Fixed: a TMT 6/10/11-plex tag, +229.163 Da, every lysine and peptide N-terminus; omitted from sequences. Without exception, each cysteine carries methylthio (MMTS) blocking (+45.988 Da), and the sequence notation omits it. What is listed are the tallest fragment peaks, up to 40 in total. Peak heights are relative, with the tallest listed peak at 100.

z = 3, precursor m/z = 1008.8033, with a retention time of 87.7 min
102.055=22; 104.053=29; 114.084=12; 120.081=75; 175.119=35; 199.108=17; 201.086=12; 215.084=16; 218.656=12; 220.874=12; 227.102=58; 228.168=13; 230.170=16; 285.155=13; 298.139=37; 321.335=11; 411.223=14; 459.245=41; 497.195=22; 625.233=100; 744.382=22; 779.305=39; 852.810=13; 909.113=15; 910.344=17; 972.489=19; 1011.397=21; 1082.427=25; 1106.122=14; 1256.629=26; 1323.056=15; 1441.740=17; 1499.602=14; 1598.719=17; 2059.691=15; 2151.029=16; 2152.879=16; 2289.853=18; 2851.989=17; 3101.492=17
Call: MCDPGMTAFEPEALGNLVEGLDFHR
Confidence: 90%
PTMs: only the fixed ones | Elemental formula: C128[13C]4H203N32[15N]O40S4 | Calculated monoisotopic mass: 3023.3852 Da | Mass error: +0.9 ppm | Share of listed intensity explained: 68% | From protein: calcium/calmodulin-dependent protein kinase (CAMK2A, G1TEL6) | Location: 363-387 | Organism: Oryctolagus cuniculus
Assigned peaks:
y1: 175.119
y3: 459.245
y6: 744.382
y8: 972.489
y11: 1256.629
b3: 625.233
b5: 779.305
b6: 910.344
b7: 1011.397
b8: 1082.427
EP-28 internal: 199.108
EA internal: 201.086
EP internal: 227.102
LGN internal: 285.155
PEA internal: 298.139
PEAL internal: 411.223
immonium E: 102.055
immonium M: 104.053
immonium F: 120.081
whole tag: 230.170

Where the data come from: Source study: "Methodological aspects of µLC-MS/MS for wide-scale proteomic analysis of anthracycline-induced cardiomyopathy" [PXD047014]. Organism(s): Oryctolagus cuniculus. Sample conditions: strain: New Zealand White; material: left ventricular myocardium; tmt channels: daunorubicin-treated and saline control, 3 animals each. Cleaved with trypsin. Instrument: Q Exactive; fragmentation: HCD.